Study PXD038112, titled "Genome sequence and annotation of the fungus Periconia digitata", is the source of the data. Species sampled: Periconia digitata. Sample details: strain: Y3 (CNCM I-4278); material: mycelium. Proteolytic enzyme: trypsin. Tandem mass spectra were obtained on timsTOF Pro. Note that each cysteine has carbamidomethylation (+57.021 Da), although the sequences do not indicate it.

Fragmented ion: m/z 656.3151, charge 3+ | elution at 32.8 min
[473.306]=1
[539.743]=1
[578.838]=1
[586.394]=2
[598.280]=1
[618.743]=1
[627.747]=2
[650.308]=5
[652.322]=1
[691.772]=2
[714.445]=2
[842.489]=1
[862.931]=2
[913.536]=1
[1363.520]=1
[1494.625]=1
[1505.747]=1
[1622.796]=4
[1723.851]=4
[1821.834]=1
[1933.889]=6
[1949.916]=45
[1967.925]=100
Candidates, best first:
1) EDTAQTIIEAQQLGVAVK, carrying an iron(III) ion in place of three protons (+52.911 Da) at an undetermined site [toss-up, 40%]
What each peak is: y5+ at 473.31; y10-NH3++ at 539.74; y6+ at 586.39; prec-H2O+++ at 650.31; y12-H2O++ at 652.32; y7+ at 714.45; y9+ at 913.54; b12-H2O+ at 1363.52; b13+ at 1494.63